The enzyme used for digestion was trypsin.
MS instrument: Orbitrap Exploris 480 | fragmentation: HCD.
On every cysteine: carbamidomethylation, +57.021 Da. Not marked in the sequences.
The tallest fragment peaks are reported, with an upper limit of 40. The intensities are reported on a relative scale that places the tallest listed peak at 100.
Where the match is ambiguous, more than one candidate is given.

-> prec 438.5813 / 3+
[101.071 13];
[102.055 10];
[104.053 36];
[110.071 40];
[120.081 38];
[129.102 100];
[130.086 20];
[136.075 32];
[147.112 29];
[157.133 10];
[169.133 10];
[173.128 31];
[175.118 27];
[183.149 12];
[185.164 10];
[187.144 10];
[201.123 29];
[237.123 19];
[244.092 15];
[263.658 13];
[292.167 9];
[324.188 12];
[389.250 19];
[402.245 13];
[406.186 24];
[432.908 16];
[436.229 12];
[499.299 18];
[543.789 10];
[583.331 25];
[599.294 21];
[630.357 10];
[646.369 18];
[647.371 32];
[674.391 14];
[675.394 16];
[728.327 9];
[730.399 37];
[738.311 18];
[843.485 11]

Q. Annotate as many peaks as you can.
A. {"175.12": "y1 +R", "389.25": "y3 +TL", "263.66": "y4^2+ +H", "583.33": "y5 +G", "292.17": "y5^2+", "730.40": "y6 +F", "843.49": "y7 +I", "543.79": "y9^2+ +NE", "432.91": "parent-NH3^3+", "102.06": "immonium E", "110.07": "immonium H", "120.08": "immonium F"}

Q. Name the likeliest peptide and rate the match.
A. KVNEIFGHTLR (confident)